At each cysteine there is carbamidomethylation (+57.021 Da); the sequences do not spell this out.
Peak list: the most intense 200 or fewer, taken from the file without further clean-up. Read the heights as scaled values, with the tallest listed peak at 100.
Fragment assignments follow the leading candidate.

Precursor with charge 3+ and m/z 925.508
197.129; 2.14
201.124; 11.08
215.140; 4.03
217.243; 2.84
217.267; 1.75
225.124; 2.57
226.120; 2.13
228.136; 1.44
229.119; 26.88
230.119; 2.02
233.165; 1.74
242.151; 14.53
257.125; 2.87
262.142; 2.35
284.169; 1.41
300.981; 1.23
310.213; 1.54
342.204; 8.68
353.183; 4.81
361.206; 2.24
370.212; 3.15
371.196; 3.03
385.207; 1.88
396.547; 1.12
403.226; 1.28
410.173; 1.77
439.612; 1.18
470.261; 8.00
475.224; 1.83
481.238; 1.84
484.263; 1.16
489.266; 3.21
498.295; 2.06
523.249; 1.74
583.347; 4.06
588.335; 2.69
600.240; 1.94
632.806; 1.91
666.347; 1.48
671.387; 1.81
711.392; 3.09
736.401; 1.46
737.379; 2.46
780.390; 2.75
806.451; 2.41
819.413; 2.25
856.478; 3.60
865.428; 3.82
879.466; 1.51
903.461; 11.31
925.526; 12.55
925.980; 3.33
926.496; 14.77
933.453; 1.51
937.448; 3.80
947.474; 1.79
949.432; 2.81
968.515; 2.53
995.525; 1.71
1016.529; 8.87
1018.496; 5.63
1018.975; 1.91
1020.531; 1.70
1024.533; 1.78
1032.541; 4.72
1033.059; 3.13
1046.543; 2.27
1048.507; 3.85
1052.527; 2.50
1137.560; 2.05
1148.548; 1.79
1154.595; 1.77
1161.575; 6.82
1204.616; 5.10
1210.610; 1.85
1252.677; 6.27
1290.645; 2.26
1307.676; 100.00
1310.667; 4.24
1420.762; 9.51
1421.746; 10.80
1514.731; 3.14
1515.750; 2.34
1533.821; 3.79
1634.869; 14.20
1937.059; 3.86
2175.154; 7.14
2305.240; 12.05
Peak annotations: y2 +DK 262.142, y3 +V 361.206, y4 +Q 489.266, y5 +V 588.335, y7 +WE 903.461, y8 +I 1016.529, y10 +GH 1210.610, y11 +P 1307.676, y12 +L 1420.762, y13 +L 1533.821, y14 +T 1634.869, y17 2+ +STI 968.515, y18 2+ +Q 1032.541, y20 +LQ 2305.240, b2 +VE 229.119, b3 +I 342.204, b4 +Q 470.261, b5 +L 583.347, b6 +Q 711.392, y11-NH3 1290.645, y19-NH3 2175.154, a2 201.124, internal TI-H2O 197.129, internal TI 215.140, internal VQ 228.136, internal IQ 242.151, internal QQ 257.125
Potential peptides:
1) VEIQLQQSTITLLPGHIWEVQVDK (firm)
Modified residues: none
Chemical formula: C126H204N32O38
Matched intensity: 60%
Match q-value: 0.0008
From protein: IgGFc-binding protein (si:dkey-65b12.6, A0A8M6YYG1)
Taxon: Danio rerio
Measured neutral mass: 2773.502 Da
Order not fixed by the main ion series: V1-E2, S8-I10, G15-H16, W18-E19, D23-K24

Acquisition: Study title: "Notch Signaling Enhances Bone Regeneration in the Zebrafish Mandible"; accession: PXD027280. The sample material stems from Danio rerio. The sample: material: regenerating mandible tissue. enzyme=trypsin. The mass spectrometer was Q Exactive HF. Multiply charged fragments may be listed at their singly charged m/z, since the data were charge-deconvoluted.